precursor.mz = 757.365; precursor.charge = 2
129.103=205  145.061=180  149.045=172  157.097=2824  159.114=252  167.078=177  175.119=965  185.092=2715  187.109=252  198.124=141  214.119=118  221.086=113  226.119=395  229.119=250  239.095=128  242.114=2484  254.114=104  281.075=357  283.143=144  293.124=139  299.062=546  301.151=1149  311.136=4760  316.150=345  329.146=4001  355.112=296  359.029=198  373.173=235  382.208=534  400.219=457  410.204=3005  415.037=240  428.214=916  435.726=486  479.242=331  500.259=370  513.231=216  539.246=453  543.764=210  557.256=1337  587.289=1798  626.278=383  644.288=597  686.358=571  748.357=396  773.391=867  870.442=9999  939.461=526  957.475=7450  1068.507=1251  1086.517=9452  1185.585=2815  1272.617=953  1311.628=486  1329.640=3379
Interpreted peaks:
y1 +R	175.119
y4 +STH	500.259
y5 +S	587.289
y6 +V	686.358
y7 +S	773.391
y8 +P	870.442
y8^2+	435.726
y9 +S	957.475
y9^2+	479.242
y10 +E	1086.517
y10^2+	543.764
y11 +V	1185.585
y12 +S	1272.617
y13 +G	1329.640
b2 +(+26)-SA	185.092
b3 +G	242.114
b4 +S	329.146
b5 +V	428.214
b6 +E	557.256
b7 +S	644.288
y9-H2O	939.461
y10-H2O	1068.507
y13-H2O	1311.628
b4-H2O	311.136
b5-H2O	410.204
b6-H2O	539.246
b7-H2O	626.278
a2	157.097
a3	214.119
a4	301.151
a5	400.219
precursor-H2O^2+	748.357
internal-GS	145.061
internal-SV-CO	159.114
internal-SV	187.109
internal-VE	229.119
internal-SVE	316.150
internal-GSVE	373.173
Proposed sequence: (+26)-SAGSVESPSVSSTHR
ID confidence: good, 90%
Bond coverage: 11 of 14 | Protein's organism: Homo sapiens | Observed mass: 1512.715 Da

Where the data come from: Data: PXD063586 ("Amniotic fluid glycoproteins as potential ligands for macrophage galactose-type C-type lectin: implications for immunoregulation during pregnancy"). The sample was obtained from Homo sapiens. The sample was digested using trypsin. Note that the instrument was Orbitrap Exploris 480.